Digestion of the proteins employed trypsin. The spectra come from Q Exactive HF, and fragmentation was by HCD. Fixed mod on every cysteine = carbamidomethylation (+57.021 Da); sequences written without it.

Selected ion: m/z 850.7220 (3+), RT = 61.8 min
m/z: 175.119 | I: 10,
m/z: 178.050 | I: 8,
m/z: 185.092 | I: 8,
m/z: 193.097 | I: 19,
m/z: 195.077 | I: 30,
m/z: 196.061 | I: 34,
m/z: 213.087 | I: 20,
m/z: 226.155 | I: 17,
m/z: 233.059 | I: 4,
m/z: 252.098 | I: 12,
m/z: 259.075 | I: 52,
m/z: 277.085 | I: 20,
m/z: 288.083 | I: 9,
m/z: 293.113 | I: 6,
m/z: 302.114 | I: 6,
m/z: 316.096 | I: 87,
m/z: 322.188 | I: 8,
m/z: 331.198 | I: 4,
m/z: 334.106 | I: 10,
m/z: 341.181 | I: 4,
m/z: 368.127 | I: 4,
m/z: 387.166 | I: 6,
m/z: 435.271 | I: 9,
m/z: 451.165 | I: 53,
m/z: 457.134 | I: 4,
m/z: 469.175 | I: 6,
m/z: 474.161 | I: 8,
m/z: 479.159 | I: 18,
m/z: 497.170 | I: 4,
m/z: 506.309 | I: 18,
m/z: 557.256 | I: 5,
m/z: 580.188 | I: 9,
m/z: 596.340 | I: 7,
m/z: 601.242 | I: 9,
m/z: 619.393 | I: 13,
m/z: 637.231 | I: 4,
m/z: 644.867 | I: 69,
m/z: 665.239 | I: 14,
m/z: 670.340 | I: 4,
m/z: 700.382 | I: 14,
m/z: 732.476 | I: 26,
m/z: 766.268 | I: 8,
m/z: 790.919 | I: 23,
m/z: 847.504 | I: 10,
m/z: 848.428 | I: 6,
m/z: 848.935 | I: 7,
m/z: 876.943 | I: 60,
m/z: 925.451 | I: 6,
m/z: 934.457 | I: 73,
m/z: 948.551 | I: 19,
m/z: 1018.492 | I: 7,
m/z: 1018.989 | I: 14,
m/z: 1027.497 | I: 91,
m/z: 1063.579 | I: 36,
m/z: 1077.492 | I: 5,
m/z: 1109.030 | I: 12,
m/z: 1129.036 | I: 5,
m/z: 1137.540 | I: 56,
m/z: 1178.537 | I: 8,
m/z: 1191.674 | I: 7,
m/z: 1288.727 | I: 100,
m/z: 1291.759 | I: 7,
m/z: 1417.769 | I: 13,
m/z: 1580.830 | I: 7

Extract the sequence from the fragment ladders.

The precursor is at m/z 850.7220, its charge is 3+, and its neutral mass is 2549.144 Da.

y series read C-terminus first; origin at water plus a proton (19.018):
y1 175.119: +156.101 = R
y2 322.188: +147.069 = F
y3 435.271: +113.083 = L/I
y4 506.309: +71.038 = A
y5 619.393: +113.084 = L/I
y6 732.476: +113.083 = L/I
y7 847.504: +115.028 = D
y8 948.551: +101.047 = T
y9 1063.579: +115.028 = D
y10 1191.674: +128.095 = K
y11 1288.727: +97.053 = P
y12 1417.769: +129.042 = E
y13 1580.830: +163.061 = Y
Last y -> MH+ (whole peptide): 969.32 = a gap that this step does not resolve

Here is the b series, read from the N-terminus and starting from a proton (1.007):
b2 277.085: +276.078 = a gap, perhaps E + M(+15.99)
b3 334.106: +57.021 = G
b4 497.170: +163.064 = Y

b 497.170 plus y 1580.830 differs from the neutral mass plus two protons by 473.16 = a gap that this step does not resolve

Together the steps give [276.078]GY[473.16]YEPKDTDLLALFR, with each open stretch written as its mass. I and L are not distinguished.

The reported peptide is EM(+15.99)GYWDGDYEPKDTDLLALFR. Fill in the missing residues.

EM(+15.99) accounts for the 276.078 gap (calc. 276.078).
WDGD accounts for the 473.16 gap (calc. 473.155).
Total: 2549.142 Da calculated, 2549.144 Da from the precursor.

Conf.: high
Matched peaks: 175.119 y1; 213.087 b2-CH4SO; 226.155 int(PK); 259.075 b2-H2O; 277.085 b2; 288.083 int(DGD); 293.113 int(YE); 302.114 int(WD); 316.096 b3-H2O; 322.188 y2; 334.106 b3; 341.181 int(PKD); 368.127 int(M(+15.99)GY); 435.271 y3; 469.175 a4; 474.161 int(WDGD); 479.159 b4-H2O; 497.170 b4; 506.309 y4; 557.256 int(PKDTD); 596.340 y10²⁺; 619.393 y5; 644.867 y11²⁺; 665.239 b5-H2O; 670.340 int(PKDTDL); 700.382 y12-H2O²⁺; 732.476 y6; 790.919 y13²⁺; 847.504 y7; 848.428 y14²⁺; 848.935 y14²⁺ M+1; 876.943 y15²⁺; 925.451 y16-H2O²⁺; 934.457 y16²⁺; 948.551 y8; 1018.492 y17-H2O²⁺; 1018.989 y17-NH3²⁺; 1027.497 y17²⁺; 1063.579 y9; 1109.030 y18²⁺; 1129.036 y19-NH3²⁺; 1137.540 y19²⁺; 1191.674 y10; 1288.727 y11; 1417.769 y12; 1580.830 y13